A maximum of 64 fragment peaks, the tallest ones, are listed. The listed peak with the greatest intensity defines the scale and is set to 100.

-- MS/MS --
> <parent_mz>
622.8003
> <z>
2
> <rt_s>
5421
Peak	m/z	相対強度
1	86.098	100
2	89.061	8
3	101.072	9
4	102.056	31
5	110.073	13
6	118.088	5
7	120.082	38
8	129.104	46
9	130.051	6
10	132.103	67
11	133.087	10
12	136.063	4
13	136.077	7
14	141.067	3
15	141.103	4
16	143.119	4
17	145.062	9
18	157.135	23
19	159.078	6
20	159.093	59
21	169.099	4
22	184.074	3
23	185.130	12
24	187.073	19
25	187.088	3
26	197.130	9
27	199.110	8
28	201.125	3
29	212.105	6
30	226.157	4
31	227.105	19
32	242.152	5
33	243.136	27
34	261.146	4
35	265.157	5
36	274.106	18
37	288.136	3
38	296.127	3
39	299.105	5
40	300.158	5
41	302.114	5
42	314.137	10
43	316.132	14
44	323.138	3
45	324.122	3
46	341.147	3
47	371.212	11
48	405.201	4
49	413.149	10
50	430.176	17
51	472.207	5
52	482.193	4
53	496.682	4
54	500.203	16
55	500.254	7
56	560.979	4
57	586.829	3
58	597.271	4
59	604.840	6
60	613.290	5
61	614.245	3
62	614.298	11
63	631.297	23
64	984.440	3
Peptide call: ALWENPESGEL
Confidence in the match: 99%
PTMs: none
Elemental formula: C55H81N13O20
Precursor mass error: +11.2 ppm
Cleavages seen: 7 of 10
Protein match: Bromo adjacent homology domain-containing 1 protein (BAHD1, Q8TBE0)
Protein positions: 651-661
Fragment matches: 86.098 = imm(L/I) | 102.056 = imm(E) | 132.103 = y1 | 145.062 = SG internal | 157.135 = a2 | 159.078 = GE-CO internal | 159.093 = imm(W) | 185.130 = b2 | 187.073 = GE internal | 199.110 = PE-CO internal | 212.105 = NP internal | 227.105 = PE internal | 243.136 = y2-H2O | 261.146 = y2 | 274.106 = ESG internal | 288.136 = WE-CO internal | 296.127 = PES-H2O internal | 300.158 = y3-H2O | 314.137 = PES internal | 316.132 = WE internal | 323.138 = ENP-H2O internal | 341.147 = ENP internal | 371.212 = b3 | 405.201 = y4 | 430.176 = WEN internal | 500.203 = PESGE internal | 500.254 = b4 | 597.271 = b5-NH3 | 613.290 = y6-H2O | 614.298 = b5 | 631.297 = y6

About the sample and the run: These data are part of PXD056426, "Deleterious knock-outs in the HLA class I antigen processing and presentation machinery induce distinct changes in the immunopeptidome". Material from Homo sapiens was analysed. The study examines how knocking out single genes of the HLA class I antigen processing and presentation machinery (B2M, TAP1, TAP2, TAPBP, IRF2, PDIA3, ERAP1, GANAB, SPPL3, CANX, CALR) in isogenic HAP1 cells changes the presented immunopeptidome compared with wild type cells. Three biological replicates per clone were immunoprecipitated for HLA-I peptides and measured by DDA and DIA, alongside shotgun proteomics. Conditions of this sample: strain: HAP1; material: cultured cells; extract: HLA class I immunopeptides (W6/32 immunoprecipitation). Measurement was carried out with no protease digestion. Spectra from Q Exactive HF, fragmentation method HCD.